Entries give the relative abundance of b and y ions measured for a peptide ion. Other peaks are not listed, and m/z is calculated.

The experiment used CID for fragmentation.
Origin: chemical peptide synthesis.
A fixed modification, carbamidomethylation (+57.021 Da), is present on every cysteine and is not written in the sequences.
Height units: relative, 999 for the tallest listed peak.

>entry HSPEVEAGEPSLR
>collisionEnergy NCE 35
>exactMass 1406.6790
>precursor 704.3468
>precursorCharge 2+
Ion m/z	RelativeIntensity	label
225.098	164	b(2)
288.203	5	y(2)
322.151	8	b(3)
340.156	7	b(6)^2
365.198	3	y(7)^2
375.235	11	y(3)
404.185	5	b(8)^2
429.719	6	y(8)^2
451.194	13	b(4)
472.288	238	y(4)
479.254	3	y(9)^2
517.233	5	b(10)^2
543.775	5	y(10)^2
550.262	28	b(5)
592.301	85	y(11)^2
601.330	30	y(5)
617.291	12	b(12)^2
635.817	106	y(12)^2
658.352	137	y(6)
679.305	41	b(6)
729.389	98	y(7)
750.342	36	b(7)
807.363	16	b(8)
858.432	114	y(8)
936.406	135	b(9)
957.500	69	y(9)
1033.458	11	b(10)
1086.543	18	y(10)
1120.491	8	b(11)
1183.595	999	y(11)
1233.575	21	b(12)
1270.627	68	y(12)

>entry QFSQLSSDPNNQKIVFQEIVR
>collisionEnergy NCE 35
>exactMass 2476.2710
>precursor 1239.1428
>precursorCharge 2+
Ion m/z	RelativeIntensity	label
363.166	5	b(3)
387.271	16	y(3)
491.225	8	b(4)
516.314	25	y(4)
604.309	21	b(5)
630.377	2	y(10)^2
644.373	44	y(5)
687.399	6	y(11)^2
691.341	11	b(6)
744.420	9	y(12)^2
778.373	11	b(7)
791.441	203	y(6)
792.946	362	y(13)^2
794.392	110	b(14)^2
850.460	13	y(14)^2
890.509	230	y(7)
893.400	134	b(8)
917.460	1	b(16)^2
937.492	49	y(16)^2
990.453	3	b(9)
994.034	46	y(17)^2
1003.594	135	y(8)
1102.553	21	b(19)^2
1104.496	6	b(10)
1131.688	73	y(9)
1152.087	3	b(20)^2
1175.114	8	y(20)^2
1218.539	6	b(11)
1259.747	34	y(10)
1346.597	7	b(12)
1373.790	31	y(11)
1474.692	9	b(13)
1487.833	11	y(12)
1584.886	999	y(13)
1587.776	57	b(14)
1686.845	27	b(15)
1699.913	43	y(14)
1786.945	24	y(15)
1833.913	8	b(16)
1873.977	42	y(16)
1961.972	1	b(17)
1987.061	5	y(17)

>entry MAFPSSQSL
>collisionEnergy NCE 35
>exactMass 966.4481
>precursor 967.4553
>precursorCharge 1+
Ion m/z	RelativeIntensity	label
347.193	6	y(3)
350.153	6	b(3)
434.225	14	y(4)
447.206	4	b(4)
521.257	6	y(5)
534.238	13	b(5)
618.309	999	y(6)
621.270	55	b(6)
749.329	206	b(7)
765.378	459	y(7)
836.361	157	b(8)
836.415	157	y(8)

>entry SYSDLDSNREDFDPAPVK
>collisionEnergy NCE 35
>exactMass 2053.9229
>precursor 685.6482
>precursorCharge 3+
Ion m/z	RelativeIntensity	label
207.639	1	y(4)^2
246.181	1	y(2)
251.103	74	b(2)
256.166	5	y(5)^2
313.679	2	y(6)^2
338.135	19	b(3)
343.234	16	y(3)
387.213	3	y(7)^2
414.271	5	y(4)
444.727	1	y(8)^2
453.162	15	b(4)
509.248	4	y(9)^2
511.324	167	y(5)
519.728	18	b(9)^2
566.246	26	b(5)
584.249	28	b(10)^2
587.299	13	y(10)^2
626.351	26	y(6)
641.763	42	b(11)^2
644.320	23	y(11)^2
687.836	3	y(12)^2
715.297	15	b(12)^2
745.350	177	y(13)^2
768.305	6	b(7)
772.810	53	b(13)^2
773.419	102	y(7)
801.892	78	y(14)^2
821.337	5	b(14)^2
856.855	11	b(15)^2
859.405	122	y(15)^2
882.348	4	b(8)
888.446	27	y(8)
902.921	999	y(16)^2
905.382	22	b(16)^2
954.916	7	b(17)^2
984.453	4	y(17)^2
1017.489	10	y(9)
1038.449	2	b(9)
1167.491	3	b(10)
1173.590	1	y(10)
1282.518	1	b(11)
1374.665	1	y(12)
1544.614	1	b(13)

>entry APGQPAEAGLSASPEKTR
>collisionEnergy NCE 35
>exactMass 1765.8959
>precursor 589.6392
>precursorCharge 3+
Ion m/z	RelativeIntensity	label
169.097	4	b(2)
175.119	1	y(1)
202.634	1	y(3)^2
226.119	7	b(3)
267.156	1	y(4)^2
276.167	3	y(2)
315.682	11	y(5)^2
354.177	100	b(4)
359.198	13	y(6)^2
394.717	3	y(7)^2
404.262	9	y(3)
438.233	13	y(8)^2
451.230	3	b(5)
494.775	5	y(9)^2
522.267	5	b(6)
523.285	12	y(10)^2
533.304	6	y(4)
558.804	23	y(11)^2
623.325	16	y(12)^2
630.357	48	y(5)
651.310	8	b(7)
658.844	21	y(13)^2
707.370	999	y(14)^2
717.389	24	y(6)
722.347	3	b(8)
746.376	1	b(16)^2
771.400	31	y(15)^2
779.368	17	b(9)
788.426	19	y(7)
796.899	4	b(17)^2
799.910	310	y(16)^2
848.437	14	y(17)^2
875.458	22	y(8)
892.452	12	b(10)
979.484	5	b(11)
988.542	4	y(9)
1045.564	6	y(10)
1050.521	6	b(12)
1116.601	2	y(11)
1137.553	4	b(13)
1363.649	1	b(15)

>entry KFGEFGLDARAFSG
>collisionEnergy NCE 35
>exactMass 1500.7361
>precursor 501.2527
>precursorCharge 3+
Ion m/z	RelativeIntensity	label
163.071	57	y(2)
167.100	1	b(3)^2
269.143	1	y(5)^2
276.171	5	b(2)
304.661	17	y(6)^2
305.155	1	b(5)^2
310.140	28	y(3)
333.192	5	b(3)
362.175	68	y(7)^2
381.177	31	y(4)
390.208	124	b(7)^2
418.717	26	y(8)^2
447.227	107	y(9)^2
447.721	107	b(8)^2
462.235	53	b(4)
483.240	182	b(9)^2
520.762	7	y(10)^2
537.278	35	y(5)
561.291	94	b(10)^2
585.283	4	y(11)^2
596.809	130	b(11)^2
608.315	55	y(6)
609.303	29	b(5)
613.794	7	y(12)^2
666.325	67	b(6)
670.343	999	b(12)^2
687.328	13	y(13)^2
713.859	405	b(13)^2
723.342	139	y(7)
779.409	51	b(7)
836.426	3	y(8)
894.436	11	b(8)
965.473	1	b(9)

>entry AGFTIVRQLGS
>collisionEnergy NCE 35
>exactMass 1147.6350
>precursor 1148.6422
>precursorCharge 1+
Ion m/z	RelativeIntensity	label
377.182	17	b(4)
404.214	16	y(4)
490.266	92	b(5)
560.315	91	y(5)
589.334	79	b(6)
659.383	99	y(6)
745.436	687	b(7)
772.468	107	y(7)
873.494	298	b(8)
873.515	298	y(8)
986.578	198	b(9)
1020.584	93	y(9)
1043.600	999	b(10)
1077.605	49	y(10)

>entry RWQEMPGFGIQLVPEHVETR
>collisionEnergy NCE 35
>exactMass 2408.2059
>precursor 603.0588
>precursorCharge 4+
Ion m/z	RelativeIntensity	label
172.097	1	b(2)^2
175.119	2	y(1)
203.108	1	y(3)^2
214.450	4	y(5)^3
236.127	1	b(3)^2
257.465	3	y(6)^3
276.167	35	y(2)
289.815	5	y(7)^3
300.648	18	b(4)^2
321.172	17	y(5)^2
343.188	21	b(2)
360.533	4	y(9)^3
366.168	45	b(5)^2
403.219	67	y(10)^3
405.209	13	y(3)
414.695	9	b(6)^2
434.220	219	y(7)^2
440.914	62	y(11)^3
443.205	29	b(7)^2
459.921	44	y(12)^3
471.246	80	b(3)
483.754	374	y(8)^2
504.278	15	y(4)
508.944	66	y(13)^3
516.740	159	b(8)^2
527.951	16	y(14)^3
540.296	248	y(9)^2
545.250	136	b(9)^2
560.302	999	y(15)^3
600.289	2	b(4)
601.792	1	b(10)^2
641.337	19	y(5)
660.867	68	y(11)^2
665.822	105	b(11)^2
669.009	6	b(17)^3
689.378	232	y(12)^2
689.682	232	y(18)^3
712.023	8	b(18)^3
722.364	274	b(12)^2
731.329	334	b(5)
762.912	61	y(13)^2
770.379	11	y(6)
771.898	137	b(13)^2
791.423	111	y(14)^2
820.424	8	b(14)^2
839.949	830	y(15)^2
867.432	112	y(7)
884.946	3	b(15)^2
885.404	25	b(7)
905.469	9	y(16)^2
953.475	1	b(16)^2
966.500	11	y(8)
969.991	2	y(17)^2
1032.472	39	b(8)
1067.531	1	b(18)^2
1079.584	1	y(9)
1089.493	65	b(9)
1202.578	13	b(10)
1207.643	1	y(10)
1320.727	1	y(11)

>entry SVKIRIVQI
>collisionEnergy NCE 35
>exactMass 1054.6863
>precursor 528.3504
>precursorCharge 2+
Ion m/z	RelativeIntensity	label
187.108	46	b(2)
260.160	82	y(2)
292.698	6	b(5)^2
314.711	10	y(5)^2
315.203	21	b(3)
349.240	6	b(6)^2
359.229	21	y(3)
398.774	21	b(7)^2
428.287	109	b(4)
435.300	999	y(7)^2
462.803	527	b(8)^2
472.313	240	y(4)
484.834	41	y(8)^2
584.388	56	b(5)
628.414	227	y(5)
697.472	97	b(6)
741.498	378	y(6)
796.540	433	b(7)
869.593	232	y(7)
924.599	52	b(8)
968.661	1	y(8)

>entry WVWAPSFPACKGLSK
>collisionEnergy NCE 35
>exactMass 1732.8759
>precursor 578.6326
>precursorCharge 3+
Ion m/z	RelativeIntensity	label
234.145	1	y(2)
286.155	72	b(2)
347.229	1	y(3)
382.210	1	y(7)^2
404.250	2	y(4)
430.737	20	y(8)^2
472.234	21	b(3)
504.271	5	y(9)^2
532.345	3	y(5)
543.271	23	b(4)
547.787	5	y(10)^2
596.313	117	y(11)^2
631.832	95	y(12)^2
640.324	2	b(5)
665.824	1	b(11)^2
692.376	3	y(6)
694.334	1	b(12)^2
724.871	999	y(13)^2
727.356	3	b(6)
763.413	2	y(7)
774.406	41	y(14)^2
794.392	14	b(14)^2
860.466	8	y(8)
874.425	3	b(7)
971.477	7	b(8)
1007.534	1	y(9)
1042.515	1	b(9)
1094.566	1	y(10)
1191.619	2	y(11)
1262.656	1	y(12)

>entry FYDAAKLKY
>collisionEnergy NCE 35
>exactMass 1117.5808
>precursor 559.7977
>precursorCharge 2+
Ion m/z	RelativeIntensity	label
182.081	65	y(1)
276.181	3	y(4)^2
310.176	91	y(2)
311.139	304	b(2)
347.218	9	y(6)^2
404.732	129	y(7)^2
405.213	129	b(7)^2
423.260	74	y(3)
426.166	294	b(3)
469.261	346	b(8)^2
486.263	142	y(8)^2
497.203	62	b(4)
551.355	426	y(4)
568.240	47	b(5)
622.392	198	y(5)
693.429	271	y(6)
696.335	57	b(6)
808.456	999	y(7)
809.419	560	b(7)
937.514	191	b(8)
971.520	67	y(8)

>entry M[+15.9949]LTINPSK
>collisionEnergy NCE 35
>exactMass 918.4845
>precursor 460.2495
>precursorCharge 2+
Ion m/z	RelativeIntensity	label
147.113	14	y(1)
234.145	46	y(2)
261.127	502	b(2)
330.190	9	y(6)^2
331.198	282	y(3)
362.174	146	b(3)
445.241	179	y(4)
475.258	11	b(4)
558.325	323	y(5)
589.301	77	b(5)
659.372	999	y(6)
686.354	8	b(6)
772.456	63	y(7)
773.386	33	b(7)

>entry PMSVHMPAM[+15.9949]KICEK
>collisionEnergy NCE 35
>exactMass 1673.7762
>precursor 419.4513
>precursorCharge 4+
Ion m/z	RelativeIntensity	label
147.113	31	y(1)
226.460	4	y(5)^3
229.101	48	b(2)
275.139	36	y(4)^2
276.634	460	b(5)^2
299.151	6	y(7)^3
316.133	22	b(3)
331.502	173	y(8)^3
339.186	11	y(5)^2
342.154	299	b(6)^2
375.182	148	y(9)^3
376.178	47	b(10)^3
412.704	201	y(6)^2
413.873	230	b(11)^3
415.201	6	b(4)
426.199	15	b(8)^2
436.186	81	y(3)
448.222	26	y(7)^2
482.902	304	y(12)^3
496.749	999	y(8)^2
499.716	58	b(9)^2
510.231	82	b(13)^3
526.582	407	y(13)^3
549.270	81	y(4)
552.260	393	b(5)
562.269	310	y(9)^2
563.764	94	b(10)^2
620.306	19	b(11)^2
630.799	21	y(10)^2
677.365	31	y(5)
680.333	13	y(11)^2
683.300	43	b(6)
723.849	9	y(12)^2
764.843	1	b(13)^2
780.353	2	b(7)
789.369	3	y(13)^2
824.400	12	y(6)
851.390	1	b(8)
895.438	2	y(7)
992.490	1	y(8)
998.426	6	b(9)